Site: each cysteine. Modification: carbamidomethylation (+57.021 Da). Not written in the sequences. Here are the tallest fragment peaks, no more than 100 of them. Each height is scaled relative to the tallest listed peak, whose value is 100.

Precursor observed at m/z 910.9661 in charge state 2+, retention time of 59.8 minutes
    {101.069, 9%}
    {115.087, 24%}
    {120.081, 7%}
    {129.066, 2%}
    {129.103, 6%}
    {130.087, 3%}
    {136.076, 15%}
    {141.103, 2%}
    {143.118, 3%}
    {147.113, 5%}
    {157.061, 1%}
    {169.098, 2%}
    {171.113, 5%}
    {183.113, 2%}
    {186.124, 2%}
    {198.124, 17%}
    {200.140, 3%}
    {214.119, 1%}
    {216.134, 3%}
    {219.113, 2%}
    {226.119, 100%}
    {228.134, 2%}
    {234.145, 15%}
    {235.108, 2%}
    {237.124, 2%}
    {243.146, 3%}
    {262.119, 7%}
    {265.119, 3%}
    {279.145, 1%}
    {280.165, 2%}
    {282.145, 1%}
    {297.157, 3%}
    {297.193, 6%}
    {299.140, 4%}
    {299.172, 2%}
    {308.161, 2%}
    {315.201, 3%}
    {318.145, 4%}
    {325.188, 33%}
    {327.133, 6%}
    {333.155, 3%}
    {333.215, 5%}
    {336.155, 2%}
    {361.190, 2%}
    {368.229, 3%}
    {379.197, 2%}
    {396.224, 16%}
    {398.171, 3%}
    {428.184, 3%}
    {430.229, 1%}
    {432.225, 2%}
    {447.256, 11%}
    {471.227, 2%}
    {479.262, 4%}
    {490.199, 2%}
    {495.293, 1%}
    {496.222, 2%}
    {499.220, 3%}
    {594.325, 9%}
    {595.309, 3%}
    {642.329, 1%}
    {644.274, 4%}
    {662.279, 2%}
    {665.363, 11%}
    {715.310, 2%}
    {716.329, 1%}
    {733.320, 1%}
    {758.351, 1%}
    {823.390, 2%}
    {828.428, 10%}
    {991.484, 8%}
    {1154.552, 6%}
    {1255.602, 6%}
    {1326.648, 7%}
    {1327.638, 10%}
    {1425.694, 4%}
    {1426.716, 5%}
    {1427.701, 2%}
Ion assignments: 147.113 (y1); 234.145 (y2); 333.215 (y3); 447.256 (y4); 594.325 (y5); 665.363 (y6); 828.428 (y7); 991.484 (y8); 1154.552 (y9); 1255.602 (y10); 1326.648 (y11); 1425.694 (y12); 171.113 (b2); 396.224 (b4); 495.293 (b5); 129.103 (y1-H2O); 130.087 (y1-NH3); 216.134 (y2-H2O); 315.201 (y3-H2O); 430.229 (y4-NH3); 379.197 (b4-NH3); 143.118 (a2); 368.229 (a4); 297.157 (APQ internal); 299.172 (QVA internal); 318.145 (ATY-H2O internal); 325.188 (PQV internal); 333.155 (AFN internal); 336.155 (ATY internal); 361.190 (FNV internal); 398.171 (YYA internal); 428.184 (TYY internal); 432.225 (AFNV internal); 490.199 (YYY internal); 496.222 (YAFN internal); 499.220 (ATYY internal); 101.069 (imm Q); 120.081 (imm F); 136.076 (imm Y)
Sequence: VAPQVATYYYAFNVSK
Conf.: secure, 99%
Modified residues: none | Calculated mass: 1819.9145 Da | Mass error: +1.7 ppm | Share of listed intensity explained: 50% | Cleavages seen: 13 of 15 | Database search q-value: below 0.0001 | Protein match: Peptide ABC transporter substrate-binding protein (FUT82_11305, A0AAE6IUE4) | Residues: 285-300 | Measured neutral mass: 1819.918 Da | Order taken from the database: V1-A2, P3-Q4

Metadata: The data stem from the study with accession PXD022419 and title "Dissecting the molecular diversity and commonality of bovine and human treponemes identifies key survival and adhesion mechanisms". Digestion protease: trypsin. Measured on Q Exactive.